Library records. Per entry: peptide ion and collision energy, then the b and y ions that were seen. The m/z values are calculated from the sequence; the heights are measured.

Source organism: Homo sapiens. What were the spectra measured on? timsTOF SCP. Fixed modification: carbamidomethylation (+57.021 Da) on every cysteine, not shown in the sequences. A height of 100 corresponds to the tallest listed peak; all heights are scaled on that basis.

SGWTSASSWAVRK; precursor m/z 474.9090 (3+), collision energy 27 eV
- 303.2139 <32> <y2>
- 331.1401 <7> <b3>
- 402.2823 <53> <y3>
- 417.2350 <50> <y7++>
- 432.1878 <57> <b4>
- 452.7536 <35> <y8++>
- 473.3195 <92> <y4>
- 496.2696 <32> <y9++>
- 546.7935 <62> <y10++>
- 590.2569 <50> <b6>
- 639.8331 <57> <y11++>
- 659.3987 <100> <y5>
- 668.3439 <70> <y12++>
- 746.4308 <32> <y6>
- 833.4628 <44> <y7>
- 904.4999 <7> <y8>
- 991.5320 <7> <y9>
- 1092.5796 <33> <y10>

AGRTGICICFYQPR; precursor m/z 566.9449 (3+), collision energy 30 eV
- 272.1717 <37> <y2>
- 285.1670 <68> <b3>
- 358.6790 <84> <b7++>
- 400.2303 <40> <y3>
- 415.2211 <27> <b8++>
- 435.7000 <51> <y6++>
- 443.2361 <35> <b5>
- 495.2364 <43> <b9++>
- 556.3202 <61> <b6>
- 563.2936 <84> <y4>
- 710.3621 <100> <y5>
- 716.3508 <50> <b7>
- 829.4349 <79> <b8>
- 870.3927 <39> <y6>
- 983.4767 <31> <y7>
- 989.4655 <15> <b9>

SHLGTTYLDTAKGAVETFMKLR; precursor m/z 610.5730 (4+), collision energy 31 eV
- 225.0982 <38> <b2>
- 274.1729 <61> <y4++>
- 338.1823 <69> <b3>
- 347.7071 <43> <y5++>
- 395.2037 <21> <b4>
- 398.2309 <100> <y6++>
- 416.2980 <55> <y3>
- 462.7522 <47> <y7++>
- 496.2514 <50> <b5>
- 545.2642 <41> <b10++>
- 547.3384 <86> <y4>
- 547.8050 <56> <y9++>
- 576.3157 <57> <y10++>
- 597.2991 <39> <b6>
- 640.3632 <48> <y11++>
- 675.8818 <55> <y12++>
- 694.4069 <16> <y5>
- 708.8595 <48> <b14++>
- 726.4056 <38> <y13++>
- 758.3937 <31> <b15++>
- 760.3624 <17> <b7>
- 783.9191 <59> <y14++>
- 795.4545 <38> <y6>
- 840.4611 <73> <y15++>
- 873.4388 <47> <b17++>
- 873.4465 <42> <b8>
- 924.4971 <36> <y7>
- 1023.5656 <17> <y8>
- 1151.6241 <6> <y10>